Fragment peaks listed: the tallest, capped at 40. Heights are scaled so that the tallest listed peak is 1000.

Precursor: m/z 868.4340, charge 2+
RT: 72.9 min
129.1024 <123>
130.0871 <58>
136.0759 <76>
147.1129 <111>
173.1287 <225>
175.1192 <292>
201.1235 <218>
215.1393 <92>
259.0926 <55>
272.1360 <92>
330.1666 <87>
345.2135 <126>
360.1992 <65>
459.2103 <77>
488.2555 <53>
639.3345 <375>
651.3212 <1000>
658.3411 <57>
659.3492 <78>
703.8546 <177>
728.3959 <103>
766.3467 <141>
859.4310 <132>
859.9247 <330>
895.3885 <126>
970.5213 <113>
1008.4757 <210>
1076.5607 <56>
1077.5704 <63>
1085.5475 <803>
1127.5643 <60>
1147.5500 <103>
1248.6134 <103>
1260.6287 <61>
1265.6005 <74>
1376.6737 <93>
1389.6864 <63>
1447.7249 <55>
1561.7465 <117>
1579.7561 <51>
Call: SLEELRLEDYQANR (confidence 0.99)
Mass error: -0.1 ppm; Explained intensity: 84%; Bond coverage: 10 of 13; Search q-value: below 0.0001; Protein: Nuclear pore complex protein Nup98-Nup96 (Nup98, Q6PFD9); Protein's organism: Mus musculus; Stretches of unproven order: S1-L2, L5-R6, A12-N13
Annotated peaks:
m/z 175.1192: y1
m/z 360.1992: y3
m/z 488.2555: y4
m/z 651.3212: y5
m/z 766.3467: y6
m/z 895.3885: y7
m/z 1008.4757: y8
m/z 639.3345: y10++
m/z 703.8546: y11++
m/z 201.1235: b2
m/z 330.1666: b3
m/z 459.2103: b4
m/z 728.3959: b6
m/z 970.5213: b8
m/z 1085.5475: b9
m/z 1248.6134: b10
m/z 1376.6737: b11
m/z 1561.7465: b13
m/z 272.1360: y2-NH3
m/z 1147.5500: y9-NH3
m/z 1260.6287: y10-NH3
m/z 1389.6864: y11-NH3
m/z 173.1287: a2
m/z 859.4310: parent-H2O++
m/z 859.9247: parent-NH3++
m/z 259.0926: int. EE
m/z 136.0759: Y immonium

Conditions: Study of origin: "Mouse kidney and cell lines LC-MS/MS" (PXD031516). The sample analysed here came from Mus musculus. Sample details: genotype: wild type. enzyme=trypsin. Method used for fragmentation: HCD.